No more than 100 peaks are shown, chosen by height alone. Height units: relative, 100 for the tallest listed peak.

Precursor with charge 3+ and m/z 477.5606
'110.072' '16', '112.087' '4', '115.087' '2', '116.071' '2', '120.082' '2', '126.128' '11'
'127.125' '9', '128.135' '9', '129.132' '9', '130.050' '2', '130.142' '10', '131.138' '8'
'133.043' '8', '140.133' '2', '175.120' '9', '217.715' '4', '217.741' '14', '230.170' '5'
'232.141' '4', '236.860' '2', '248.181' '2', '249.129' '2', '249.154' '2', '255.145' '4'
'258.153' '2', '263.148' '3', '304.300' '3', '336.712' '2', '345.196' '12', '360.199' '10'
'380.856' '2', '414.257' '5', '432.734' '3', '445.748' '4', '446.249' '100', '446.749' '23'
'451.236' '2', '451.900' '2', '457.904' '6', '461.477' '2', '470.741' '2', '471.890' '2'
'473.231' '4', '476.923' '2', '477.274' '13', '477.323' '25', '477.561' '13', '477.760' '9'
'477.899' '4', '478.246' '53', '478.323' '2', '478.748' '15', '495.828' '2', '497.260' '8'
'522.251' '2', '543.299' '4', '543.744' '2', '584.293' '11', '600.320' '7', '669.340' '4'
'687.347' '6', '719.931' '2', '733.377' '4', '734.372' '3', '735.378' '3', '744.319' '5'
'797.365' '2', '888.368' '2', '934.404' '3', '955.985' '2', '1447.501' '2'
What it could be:
  (tmt)-DPTGSC(cam)SHQGR [99%]
Formula: C53[13C]4H92N19[15N]O21S
Calculated mass: 1429.6571 Da
Mass error: +2.0 ppm
Explained intensity: 38%
Measured neutral mass: 1429.660 Da
Identified fragments:
- 175.12: y1
- 232.14: y2
- 360.20: y3
- 497.26: y4
- 249.13: y4++
- 584.29: y5
- 744.32: y6
- 888.37: y8
- 543.74: y10++
- 345.20: b1
- 543.30: b3
- 600.32: b4
- 687.35: b5
- 934.40: b7
- 669.34: b5-H2O
- 414.26: a2
- 471.89: precursor-NH3+++
- 477.56: precursor+++
- 110.07: imm(H)
- 112.09: imm(R-NH3)
- 133.04: imm(C(cam))
- 230.17: whole tag
- 126.13: tag reporter
- 127.13: tag reporter
- 128.14: tag reporter
- 129.13: tag reporter
- 130.14: tag reporter
- 131.14: tag reporter
- 477.90: precursor+++ isotope

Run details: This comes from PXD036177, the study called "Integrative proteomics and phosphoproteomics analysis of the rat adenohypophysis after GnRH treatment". The origin of the sample is Rattus norvegicus. Recorded for this sample: material: adenohypophysis; multiplexed conditions: negative control and GnRH (gonadorelin) treated. The protein sample was treated with trypsin for digestion. The measurements used Q Exactive HF as the mass spectrometer and HCD for fragmentation.